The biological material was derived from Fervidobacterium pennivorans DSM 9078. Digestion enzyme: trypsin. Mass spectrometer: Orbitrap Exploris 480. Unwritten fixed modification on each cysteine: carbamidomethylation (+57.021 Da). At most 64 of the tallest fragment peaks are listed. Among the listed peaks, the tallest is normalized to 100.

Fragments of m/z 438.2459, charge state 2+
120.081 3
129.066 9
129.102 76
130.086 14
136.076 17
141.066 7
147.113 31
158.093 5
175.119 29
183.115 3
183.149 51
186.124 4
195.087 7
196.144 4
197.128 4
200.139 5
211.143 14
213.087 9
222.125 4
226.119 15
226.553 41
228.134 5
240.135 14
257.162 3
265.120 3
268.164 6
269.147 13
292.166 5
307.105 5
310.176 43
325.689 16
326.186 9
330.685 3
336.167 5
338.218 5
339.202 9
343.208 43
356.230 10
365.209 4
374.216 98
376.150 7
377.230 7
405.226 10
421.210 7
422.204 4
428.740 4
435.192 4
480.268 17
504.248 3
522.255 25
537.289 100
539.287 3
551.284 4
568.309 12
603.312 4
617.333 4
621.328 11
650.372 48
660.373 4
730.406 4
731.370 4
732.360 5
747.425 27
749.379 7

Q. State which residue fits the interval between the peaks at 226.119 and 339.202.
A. The gap comes to 113.083. The residue that fits is leucine or isoleucine (L/I), residue mass 113.084.

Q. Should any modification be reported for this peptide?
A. No.

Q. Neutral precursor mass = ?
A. It is 874.477 Da, since (m/z − 1.00728) × 2 gives that value.

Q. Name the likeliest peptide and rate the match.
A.
  GAPLGHPAR 0.99

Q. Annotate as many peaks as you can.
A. 129.066 b2; 158.093 y1-NH3; 175.119 y1; 183.149 internal PL-CO; 195.087 internal GH; 211.143 internal PL; 226.119 b3; 268.164 internal PLG; 269.147 y5^2; 325.689 y6^2; 339.202 b4; 343.208 y3; 374.216 y7^2; 405.226 internal PLGH; 480.268 y4; 537.289 y5; 650.372 y6; 730.406 y7-NH3; 747.425 y7

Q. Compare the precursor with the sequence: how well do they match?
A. The error is -0.1 ppm relative to the theoretical m/z of 438.2459.

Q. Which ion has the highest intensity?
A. m/z 537.289 is labelled y5, which refers to the last 5 residues (GHPAR), charge 1+.